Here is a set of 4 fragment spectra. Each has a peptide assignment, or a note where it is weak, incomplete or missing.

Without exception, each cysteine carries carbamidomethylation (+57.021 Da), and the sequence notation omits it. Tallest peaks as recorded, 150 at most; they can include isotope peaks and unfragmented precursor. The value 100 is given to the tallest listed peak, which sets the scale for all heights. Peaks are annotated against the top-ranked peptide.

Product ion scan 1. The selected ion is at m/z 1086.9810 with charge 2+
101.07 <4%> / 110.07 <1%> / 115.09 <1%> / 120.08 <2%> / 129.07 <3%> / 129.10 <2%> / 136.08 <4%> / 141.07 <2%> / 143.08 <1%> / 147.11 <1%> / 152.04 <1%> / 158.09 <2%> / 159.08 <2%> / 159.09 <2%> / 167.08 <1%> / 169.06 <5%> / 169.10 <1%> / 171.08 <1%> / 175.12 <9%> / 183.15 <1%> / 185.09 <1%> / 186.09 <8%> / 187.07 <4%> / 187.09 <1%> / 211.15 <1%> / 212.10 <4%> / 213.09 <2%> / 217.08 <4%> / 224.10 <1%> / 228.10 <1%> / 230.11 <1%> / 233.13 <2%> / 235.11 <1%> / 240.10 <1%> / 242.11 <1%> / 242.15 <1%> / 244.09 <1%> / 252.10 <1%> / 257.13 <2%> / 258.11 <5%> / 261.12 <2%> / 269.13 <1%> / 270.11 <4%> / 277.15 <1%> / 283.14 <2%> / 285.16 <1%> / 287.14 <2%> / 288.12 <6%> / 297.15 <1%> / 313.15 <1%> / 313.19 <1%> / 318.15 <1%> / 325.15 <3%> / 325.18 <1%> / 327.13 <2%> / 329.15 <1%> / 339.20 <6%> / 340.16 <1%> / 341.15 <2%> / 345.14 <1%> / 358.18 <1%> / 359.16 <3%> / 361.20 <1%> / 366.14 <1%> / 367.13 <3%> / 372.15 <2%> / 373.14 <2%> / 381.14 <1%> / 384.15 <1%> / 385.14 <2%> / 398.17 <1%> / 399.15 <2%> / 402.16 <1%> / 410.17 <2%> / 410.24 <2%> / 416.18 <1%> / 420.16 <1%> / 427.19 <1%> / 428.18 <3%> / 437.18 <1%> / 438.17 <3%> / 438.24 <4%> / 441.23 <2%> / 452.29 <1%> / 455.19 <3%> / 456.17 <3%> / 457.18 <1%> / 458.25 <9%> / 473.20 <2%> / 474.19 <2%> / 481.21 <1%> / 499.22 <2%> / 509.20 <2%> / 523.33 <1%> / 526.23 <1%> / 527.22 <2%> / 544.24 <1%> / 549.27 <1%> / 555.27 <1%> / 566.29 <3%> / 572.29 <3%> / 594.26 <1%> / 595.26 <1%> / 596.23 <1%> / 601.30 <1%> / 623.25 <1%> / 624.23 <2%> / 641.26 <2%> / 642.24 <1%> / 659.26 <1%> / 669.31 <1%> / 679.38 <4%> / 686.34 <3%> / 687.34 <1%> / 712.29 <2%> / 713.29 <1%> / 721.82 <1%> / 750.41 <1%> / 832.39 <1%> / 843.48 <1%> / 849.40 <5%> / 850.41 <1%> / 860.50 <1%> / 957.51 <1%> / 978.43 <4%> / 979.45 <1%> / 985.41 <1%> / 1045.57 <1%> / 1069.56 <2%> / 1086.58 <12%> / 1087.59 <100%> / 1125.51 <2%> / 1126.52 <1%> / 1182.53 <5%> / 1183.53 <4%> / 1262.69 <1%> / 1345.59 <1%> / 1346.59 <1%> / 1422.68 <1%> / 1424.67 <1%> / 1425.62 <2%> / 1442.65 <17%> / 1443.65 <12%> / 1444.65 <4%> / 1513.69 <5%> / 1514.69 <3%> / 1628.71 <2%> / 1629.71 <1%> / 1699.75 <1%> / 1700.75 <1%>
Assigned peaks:
175.12: y1
361.20: y2
458.25: y3
572.29: y4
686.34: y5
849.40: y6
978.43: y7
1125.51: y8
1182.53: y9
1345.59: y10
1442.65: y11
721.82: y11++
1513.69: y12
1628.71: y13
1699.75: y14
186.09: b2
287.14: b3
402.16: b4
473.20: b5
544.24: b6
659.26: b7
441.23: y3-NH3
555.27: y4-NH3
669.31: y5-NH3
1425.62: y11-NH3
985.41: y17-NH3++
169.06: b2-NH3
269.13: b3-H2O
270.11: b3-NH3
384.15: b4-H2O
385.14: b4-NH3
455.19: b5-H2O
456.17: b5-NH3
526.23: b6-H2O
527.22: b6-NH3
641.26: b7-H2O
642.24: b7-NH3
712.29: b8-H2O
158.09: a2
115.09: internal AA-CO
143.08: internal AA
159.08: internal DA-CO
169.10: internal AP
187.07: internal DA
212.10: internal NP
217.08: internal TD
230.11: internal QT
233.13: internal PY-CO
258.11: internal DAA
261.12: internal PY
288.12: internal TDA
318.15: internal PYG
327.13: internal QTD-H2O
345.14: internal QTD
359.16: internal TDAA
594.26: internal PYGFE
101.07: Imm-Q
120.08: Imm-F
136.08: Imm-Y
159.09: Imm-W
187.09: b2 M+1
595.26: internal PYGFE M+1
713.29: b8-H2O M+1
1126.52: y8 M+1
1183.53: y9 M+1
1346.59: y10 M+1
1443.65: y11 M+1
1444.65: y11 M+2
1514.69: y12 M+1
1629.71: y13 M+1
1700.75: y14 M+1
Possible peptides:
- GQTDAADAPYGFEYNNPWR as its M+1 isotope (0.99)
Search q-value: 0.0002
From protein: NADH dehydrogenase [ubiquinone] 1 alpha subcomplex subunit 1 (nuo9.8, Q7S628)
Residues: 62-80
Observed mass: 2171.947 Da (M+1 peak)

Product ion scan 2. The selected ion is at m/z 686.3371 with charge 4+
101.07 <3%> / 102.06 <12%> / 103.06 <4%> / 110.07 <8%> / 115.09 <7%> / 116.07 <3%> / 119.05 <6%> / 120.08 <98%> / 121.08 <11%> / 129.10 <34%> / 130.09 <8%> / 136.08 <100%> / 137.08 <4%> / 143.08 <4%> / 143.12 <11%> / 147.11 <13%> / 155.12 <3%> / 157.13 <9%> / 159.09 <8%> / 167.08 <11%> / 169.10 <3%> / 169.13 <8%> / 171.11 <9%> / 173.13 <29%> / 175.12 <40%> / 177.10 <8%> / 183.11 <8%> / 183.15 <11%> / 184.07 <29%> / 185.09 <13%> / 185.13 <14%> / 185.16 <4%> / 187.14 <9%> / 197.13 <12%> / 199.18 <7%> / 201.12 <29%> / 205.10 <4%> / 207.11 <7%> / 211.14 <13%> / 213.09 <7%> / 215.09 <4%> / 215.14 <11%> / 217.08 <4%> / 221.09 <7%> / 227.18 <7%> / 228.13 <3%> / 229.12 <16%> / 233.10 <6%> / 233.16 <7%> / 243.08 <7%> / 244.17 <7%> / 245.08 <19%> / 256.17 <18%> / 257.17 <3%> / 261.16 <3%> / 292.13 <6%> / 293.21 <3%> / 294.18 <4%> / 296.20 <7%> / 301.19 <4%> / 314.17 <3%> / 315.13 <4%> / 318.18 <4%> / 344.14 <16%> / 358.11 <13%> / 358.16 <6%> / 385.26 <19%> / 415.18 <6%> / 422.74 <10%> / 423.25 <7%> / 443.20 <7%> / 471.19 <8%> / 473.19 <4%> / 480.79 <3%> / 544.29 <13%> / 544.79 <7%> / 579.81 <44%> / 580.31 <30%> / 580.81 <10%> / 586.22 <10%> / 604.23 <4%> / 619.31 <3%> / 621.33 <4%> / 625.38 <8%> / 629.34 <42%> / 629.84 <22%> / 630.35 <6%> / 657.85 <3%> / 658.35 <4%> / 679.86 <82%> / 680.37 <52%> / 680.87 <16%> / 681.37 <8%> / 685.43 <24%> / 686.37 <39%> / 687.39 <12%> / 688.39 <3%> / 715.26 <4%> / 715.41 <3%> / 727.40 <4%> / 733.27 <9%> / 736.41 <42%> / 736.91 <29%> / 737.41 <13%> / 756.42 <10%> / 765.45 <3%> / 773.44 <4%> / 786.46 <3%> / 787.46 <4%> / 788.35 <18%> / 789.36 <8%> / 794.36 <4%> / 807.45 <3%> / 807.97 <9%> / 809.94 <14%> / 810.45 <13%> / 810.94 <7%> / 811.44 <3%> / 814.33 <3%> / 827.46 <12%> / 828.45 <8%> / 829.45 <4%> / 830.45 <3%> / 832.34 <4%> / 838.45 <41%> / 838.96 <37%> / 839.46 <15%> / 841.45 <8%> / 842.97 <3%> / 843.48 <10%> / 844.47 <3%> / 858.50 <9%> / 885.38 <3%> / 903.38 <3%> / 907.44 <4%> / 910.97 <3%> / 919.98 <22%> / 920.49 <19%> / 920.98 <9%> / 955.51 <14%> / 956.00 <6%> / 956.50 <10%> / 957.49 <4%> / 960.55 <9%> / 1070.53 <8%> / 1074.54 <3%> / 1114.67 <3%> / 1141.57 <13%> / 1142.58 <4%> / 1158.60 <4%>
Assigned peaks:
175.12: y1
385.26: y3
773.44: y6
422.74: y7++
544.29: y9++
1158.60: y10
579.81: y10++
629.34: y11++
679.86: y12++
736.41: y13++
809.94: y14++
838.45: y15++
919.98: y16++
955.51: y17++
604.23: b5
733.27: b6
832.34: b7
903.38: b8
625.38: y5-NH3
756.42: y6-NH3
827.46: y7-NH3
956.50: y8-NH3
1070.53: y9-NH3
1141.57: y10-NH3
727.40: y13-H2O++
910.97: y16-H2O++
243.08: b2-H2O
358.11: b3-H2O
471.19: b4-H2O
586.22: b5-H2O
715.26: b6-H2O
814.33: b7-H2O
102.06: a1
233.10: a2
143.12: internal VA-CO
171.11: internal VA
173.13: internal TV-CO
177.10: internal GF-CO
183.11: internal TV-H2O
183.15: internal PI-CO
187.14: internal LT-CO
197.13: internal LT-H2O
201.12: internal TV
205.10: internal GF
211.14: internal PI
215.14: internal LT
217.08: internal DE-CO
221.09: internal YG
229.12: internal DL
233.16: internal FL-CO
245.08: internal DE
261.16: internal FL
292.13: internal AYG
315.13: internal ANE
318.18: internal GFL
344.14: internal DLD
415.18: internal DEVA
473.19: internal DLDE
120.08: Imm-F
136.08: Imm-Y
121.08: Imm-F M+1
137.08: Imm-Y M+1
423.25: y7++ M+1
580.31: y10++ M+1
580.81: y10++ M+2
629.84: y11++ M+1
630.35: y11++ M+2
680.37: y12++ M+1
680.87: y12++ M+2
681.37: y12++ M+3
736.91: y13++ M+1
737.41: y13++ M+2
810.45: y14++ M+1
838.96: y15++ M+1
839.46: y15++ M+2
920.49: y16++ M+1
1142.58: y10-NH3 M+1
Possible peptides:
- EMDLDEVAYGFLTVANEAMTRPIR as its M+1 isotope (0.99)
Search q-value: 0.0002
From protein: 5-oxoprolinase (NCU04569, V5INS7)
Residues: 472-495
Observed mass: 2741.319 Da (M+1 peak)

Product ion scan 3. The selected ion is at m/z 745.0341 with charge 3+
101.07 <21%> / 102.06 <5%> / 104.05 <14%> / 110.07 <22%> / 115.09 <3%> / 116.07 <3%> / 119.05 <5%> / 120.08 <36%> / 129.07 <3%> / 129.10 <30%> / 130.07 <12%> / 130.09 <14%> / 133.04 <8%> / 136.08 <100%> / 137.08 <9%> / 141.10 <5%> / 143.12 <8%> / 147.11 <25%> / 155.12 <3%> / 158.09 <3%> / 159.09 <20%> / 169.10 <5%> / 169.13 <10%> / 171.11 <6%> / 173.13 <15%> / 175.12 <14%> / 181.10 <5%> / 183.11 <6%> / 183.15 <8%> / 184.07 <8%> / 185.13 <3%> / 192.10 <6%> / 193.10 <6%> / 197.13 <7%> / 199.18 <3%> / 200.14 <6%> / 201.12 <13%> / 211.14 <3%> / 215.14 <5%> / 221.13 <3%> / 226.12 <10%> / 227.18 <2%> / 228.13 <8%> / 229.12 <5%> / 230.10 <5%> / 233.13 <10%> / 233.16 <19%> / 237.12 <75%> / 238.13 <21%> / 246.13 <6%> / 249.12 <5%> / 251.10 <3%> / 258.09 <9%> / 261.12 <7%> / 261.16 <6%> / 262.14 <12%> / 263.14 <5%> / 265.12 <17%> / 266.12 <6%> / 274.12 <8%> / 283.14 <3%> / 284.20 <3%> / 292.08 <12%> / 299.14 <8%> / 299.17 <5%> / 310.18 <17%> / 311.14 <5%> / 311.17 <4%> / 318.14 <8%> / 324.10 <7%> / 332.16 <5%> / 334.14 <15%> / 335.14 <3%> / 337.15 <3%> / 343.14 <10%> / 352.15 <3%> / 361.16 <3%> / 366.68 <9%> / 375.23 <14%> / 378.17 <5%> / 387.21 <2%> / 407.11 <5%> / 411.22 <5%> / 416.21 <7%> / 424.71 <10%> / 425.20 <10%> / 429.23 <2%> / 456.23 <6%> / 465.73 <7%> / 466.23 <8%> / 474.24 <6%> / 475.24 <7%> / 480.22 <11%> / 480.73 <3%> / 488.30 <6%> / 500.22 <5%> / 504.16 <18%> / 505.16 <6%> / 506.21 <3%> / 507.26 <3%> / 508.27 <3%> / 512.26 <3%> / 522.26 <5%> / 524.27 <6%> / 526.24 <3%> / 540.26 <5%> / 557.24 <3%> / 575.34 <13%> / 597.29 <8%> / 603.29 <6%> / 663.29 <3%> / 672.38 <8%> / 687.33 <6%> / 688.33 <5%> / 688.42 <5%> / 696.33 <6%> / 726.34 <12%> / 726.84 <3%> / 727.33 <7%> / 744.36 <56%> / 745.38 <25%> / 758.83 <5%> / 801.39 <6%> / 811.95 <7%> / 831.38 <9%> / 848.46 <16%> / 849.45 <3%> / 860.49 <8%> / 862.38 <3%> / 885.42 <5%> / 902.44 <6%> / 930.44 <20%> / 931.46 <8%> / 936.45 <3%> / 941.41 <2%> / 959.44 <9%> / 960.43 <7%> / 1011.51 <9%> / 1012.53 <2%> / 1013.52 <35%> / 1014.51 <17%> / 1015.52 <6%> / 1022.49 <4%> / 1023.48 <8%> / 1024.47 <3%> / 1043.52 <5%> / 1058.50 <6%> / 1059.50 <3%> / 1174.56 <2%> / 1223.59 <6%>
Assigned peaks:
147.11: y1
262.14: y2
375.23: y3
488.30: y4
575.34: y5
688.42: y6
848.46: y7
1011.51: y8
1174.56: y9
687.33: y11++
197.13: b2
696.33: b7
930.44: b9
465.73: b9++
1058.50: b10
129.10: y1-H2O
130.09: y1-NH3
169.13: a2
266.12: internal AHG
332.16: internal PYA
343.14: internal CLS-H2O
361.16: internal CLS
429.23: internal SILD
474.24: internal CLSI
540.26: internal PYAAH
101.07: Imm-Q
110.07: Imm-H
133.04: Imm-C(cam)
136.08: Imm-Y
137.08: Imm-Y M+1
466.23: b9++ M+1
1059.50: b10 M+1
Possible peptides:
- VPYAAHGYAQYYCLSILDK as its M+1 isotope (0.99)
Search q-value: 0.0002
From protein: Probable proteasome subunit beta type-4 (pcb-4, Q9P6U7)
Residues: 128-146
Observed mass: 2232.080 Da (M+1 peak)

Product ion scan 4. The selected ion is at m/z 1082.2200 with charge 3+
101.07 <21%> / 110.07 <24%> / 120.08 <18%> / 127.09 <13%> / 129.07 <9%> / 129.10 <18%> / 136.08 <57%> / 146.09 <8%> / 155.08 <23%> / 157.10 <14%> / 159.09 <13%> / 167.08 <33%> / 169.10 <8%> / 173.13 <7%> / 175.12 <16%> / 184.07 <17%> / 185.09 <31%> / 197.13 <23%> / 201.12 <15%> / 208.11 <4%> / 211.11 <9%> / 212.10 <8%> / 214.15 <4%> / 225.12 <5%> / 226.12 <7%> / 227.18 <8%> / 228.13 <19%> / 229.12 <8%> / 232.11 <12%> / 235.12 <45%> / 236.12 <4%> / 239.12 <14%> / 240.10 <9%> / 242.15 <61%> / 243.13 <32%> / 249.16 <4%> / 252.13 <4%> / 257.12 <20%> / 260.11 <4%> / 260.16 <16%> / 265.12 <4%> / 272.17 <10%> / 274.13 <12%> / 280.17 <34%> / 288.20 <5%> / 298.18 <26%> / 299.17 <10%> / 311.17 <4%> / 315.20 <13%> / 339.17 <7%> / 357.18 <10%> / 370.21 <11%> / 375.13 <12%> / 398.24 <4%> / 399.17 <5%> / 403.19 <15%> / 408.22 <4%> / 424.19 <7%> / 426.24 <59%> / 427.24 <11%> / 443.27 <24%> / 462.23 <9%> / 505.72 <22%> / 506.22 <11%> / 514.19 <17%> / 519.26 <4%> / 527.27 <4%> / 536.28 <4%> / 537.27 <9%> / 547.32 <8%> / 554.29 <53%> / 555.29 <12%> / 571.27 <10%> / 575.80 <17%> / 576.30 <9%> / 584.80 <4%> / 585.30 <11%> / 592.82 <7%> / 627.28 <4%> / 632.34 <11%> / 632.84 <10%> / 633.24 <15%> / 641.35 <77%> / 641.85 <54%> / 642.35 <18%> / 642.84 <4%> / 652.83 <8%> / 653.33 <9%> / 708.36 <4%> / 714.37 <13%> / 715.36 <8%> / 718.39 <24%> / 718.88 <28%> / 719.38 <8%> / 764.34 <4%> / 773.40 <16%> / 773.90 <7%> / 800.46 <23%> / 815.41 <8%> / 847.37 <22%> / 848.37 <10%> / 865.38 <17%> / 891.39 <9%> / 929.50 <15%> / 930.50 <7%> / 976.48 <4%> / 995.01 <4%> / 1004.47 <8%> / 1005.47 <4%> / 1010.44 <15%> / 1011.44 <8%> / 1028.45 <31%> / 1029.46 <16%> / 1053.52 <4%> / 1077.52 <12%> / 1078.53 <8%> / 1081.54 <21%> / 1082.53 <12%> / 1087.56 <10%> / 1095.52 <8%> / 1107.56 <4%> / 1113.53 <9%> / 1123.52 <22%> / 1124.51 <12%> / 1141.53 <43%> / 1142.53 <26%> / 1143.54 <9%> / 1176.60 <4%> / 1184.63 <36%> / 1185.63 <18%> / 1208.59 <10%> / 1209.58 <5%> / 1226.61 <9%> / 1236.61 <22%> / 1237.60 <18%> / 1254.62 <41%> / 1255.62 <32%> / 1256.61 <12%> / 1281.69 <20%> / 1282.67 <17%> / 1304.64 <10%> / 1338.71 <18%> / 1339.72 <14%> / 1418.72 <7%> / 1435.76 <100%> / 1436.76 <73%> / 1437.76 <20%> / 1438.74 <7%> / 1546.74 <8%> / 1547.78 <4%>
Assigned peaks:
260.16: y2
800.46: y7
929.50: y8
1184.63: y11
592.82: y11++
1281.69: y12
641.35: y12++
1338.71: y13
1435.76: y14
718.39: y14++
995.01: y19++
235.12: b2
211.11: b3++
764.34: b6
865.38: b7
1028.45: b8
1141.53: b9
571.27: b9++
1254.62: b10
242.15: y2-H2O
243.13: y2-NH3
632.34: y12-H2O++
1418.72: y14-NH3
773.40: y15-H2O++
403.19: b3-H2O
633.24: b5-H2O
847.37: b7-H2O
424.19: b7-H2O++
1010.44: b8-H2O
505.72: b8-H2O++
1123.52: b9-H2O
1236.61: b10-H2O
1547.78: b28-NH3++
127.09: internal PG-CO
155.08: internal PG
157.10: internal PS-CO
167.08: internal PS-H2O
173.13: internal SL-CO
185.09: internal PS
201.12: internal SL
226.12: internal QP
227.18: internal LL
228.13: internal VQ
229.12: internal DI
252.13: internal PGP
257.12: internal QQ
265.12: internal TY
280.17: internal LPS-H2O
298.18: internal LPS
339.17: internal EVQ-H2O
357.18: internal EVQ
370.21: internal LQQ
399.17: internal PWD
426.24: internal PSLQ
514.19: internal PWDD
554.29: internal PSLQQ
627.28: internal PWDDI
101.07: Imm-Q
110.07: Imm-H
136.08: Imm-Y
159.09: Imm-W
236.12: b2 M+1
427.24: internal PSLQ M+1
506.22: b8-H2O++ M+1
555.29: internal PSLQQ M+1
632.84: y12-H2O++ M+1
641.85: y12++ M+1
642.35: y12++ M+2
718.88: y14++ M+1
773.90: y15-H2O++ M+1
848.37: b7-H2O M+1
1011.44: b8-H2O M+1
1029.46: b8 M+1
1124.51: b9-H2O M+1
1142.53: b9 M+1
1143.54: b9 M+2
1185.63: y11 M+1
1237.60: b10-H2O M+1
1255.62: b10 M+1
1339.72: y13 M+1
1436.76: y14 M+1
1437.76: y14 M+2
Possible peptides:
- HPWDDITYLLPSLQQPGPPGTEGRVEVQI as its M+2 isotope (0.70)
- HPWDDITYLLPSLQ[Deamidated]QPGPPGTEGRVEVQI as its M+1 isotope (0.10)
- HPWDDITYLLPSLQQ[Deamidated]PGPPGTEGRVEVQI as its M+1 isotope (0.05)
The extra dalton could be deamidation or an isotope peak.
From protein: Probable ATP-citrate synthase subunit 1 (B14D6.310, Q8X097)
Residues: 642-670
Observed mass: 3243.638 Da (M+2 peak)

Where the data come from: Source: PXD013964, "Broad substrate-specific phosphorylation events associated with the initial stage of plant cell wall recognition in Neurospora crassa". The sample is from Neurospora crassa. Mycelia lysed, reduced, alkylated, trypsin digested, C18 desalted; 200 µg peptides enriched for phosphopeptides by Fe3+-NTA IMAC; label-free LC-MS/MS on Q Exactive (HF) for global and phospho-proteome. Protein digestion was performed with trypsin.